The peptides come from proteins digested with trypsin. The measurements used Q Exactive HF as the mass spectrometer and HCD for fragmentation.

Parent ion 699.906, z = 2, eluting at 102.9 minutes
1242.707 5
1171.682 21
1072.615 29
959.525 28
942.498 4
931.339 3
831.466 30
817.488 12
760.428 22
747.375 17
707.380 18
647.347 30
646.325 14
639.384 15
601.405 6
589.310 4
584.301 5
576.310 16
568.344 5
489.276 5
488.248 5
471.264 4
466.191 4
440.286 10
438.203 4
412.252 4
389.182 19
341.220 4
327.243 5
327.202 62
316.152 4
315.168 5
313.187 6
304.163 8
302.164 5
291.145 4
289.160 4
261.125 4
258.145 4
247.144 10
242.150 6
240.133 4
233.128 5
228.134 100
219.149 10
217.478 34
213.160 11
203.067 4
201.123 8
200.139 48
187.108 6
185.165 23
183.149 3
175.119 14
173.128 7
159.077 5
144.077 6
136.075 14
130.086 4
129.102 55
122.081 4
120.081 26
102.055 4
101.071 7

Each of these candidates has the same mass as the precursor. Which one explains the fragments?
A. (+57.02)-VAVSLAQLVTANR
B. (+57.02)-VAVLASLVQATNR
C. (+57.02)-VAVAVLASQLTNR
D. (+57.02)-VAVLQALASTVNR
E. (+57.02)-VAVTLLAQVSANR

D, which is (+57.02)-VAVLQALASTVNR. Series b and y, matched ions: 7 for A, 10 for B, 7 for C, 16 for D and 7 for E.

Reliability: high
Explained peaks: 101.071 Q immonium; 129.102 a1; 159.077 int. AS; 173.128 int. TV-CO; 175.119 y1; 185.165 int. VL-CO; 200.139 a2; 201.123 int. TV; 213.160 int. VL; 228.134 b2; 242.150 int. LQ; 289.160 y2; 313.187 int. LQA; 315.168 y6-H2O++; 327.202 b3; 341.220 int. VLQ; 412.252 int. AVLQ; 440.286 b4; 471.264 y4-H2O; 489.276 y4; 568.344 b5; 576.310 y5; 639.384 b6; 647.347 y6; 760.428 y7; 831.466 y8; 942.498 y9-NH3; 959.525 y9; 1072.615 y10; 1171.682 y11; 1242.707 y12